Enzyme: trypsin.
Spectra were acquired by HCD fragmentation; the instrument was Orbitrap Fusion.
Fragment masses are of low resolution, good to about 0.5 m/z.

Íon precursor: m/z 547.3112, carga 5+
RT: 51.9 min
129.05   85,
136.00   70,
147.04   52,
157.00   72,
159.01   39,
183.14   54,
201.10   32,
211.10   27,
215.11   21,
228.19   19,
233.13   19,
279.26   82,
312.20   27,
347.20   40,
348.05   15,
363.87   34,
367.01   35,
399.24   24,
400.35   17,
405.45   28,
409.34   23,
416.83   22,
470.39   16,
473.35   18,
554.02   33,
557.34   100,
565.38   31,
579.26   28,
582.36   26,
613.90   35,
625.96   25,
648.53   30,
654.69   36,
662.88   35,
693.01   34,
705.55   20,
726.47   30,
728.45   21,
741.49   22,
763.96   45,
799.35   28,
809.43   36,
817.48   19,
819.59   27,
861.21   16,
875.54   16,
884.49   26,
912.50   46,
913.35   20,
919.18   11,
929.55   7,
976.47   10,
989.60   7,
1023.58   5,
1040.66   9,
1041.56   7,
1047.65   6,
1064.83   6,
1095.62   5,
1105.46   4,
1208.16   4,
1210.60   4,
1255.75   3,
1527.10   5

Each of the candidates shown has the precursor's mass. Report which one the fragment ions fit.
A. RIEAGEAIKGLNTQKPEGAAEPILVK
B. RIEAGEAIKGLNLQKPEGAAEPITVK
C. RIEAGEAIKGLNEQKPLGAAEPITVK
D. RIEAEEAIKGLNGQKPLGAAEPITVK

D fits best.

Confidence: firm
Assigned peaks: a1 or y1-H2O = 129.05, b2++ = 136.00, y1 = 147.04, y2-H2O = 228.19, y5++ = 279.26, y3 = 347.20, b3 = 399.24, b4 or y14+++ = 470.39, y5 = 557.34, y17+++ = 565.38, b16+++ = 579.26, b12++ = 662.88, b6 = 728.45, b7 = 799.35, b15++ = 819.59, a8 = 884.49, b8 = 912.50, b8 M+1 = 913.35, b9-NH3 = 1023.58, b9 = 1040.66, b9 M+1 = 1041.56, y11 = 1095.62, b11 = 1210.60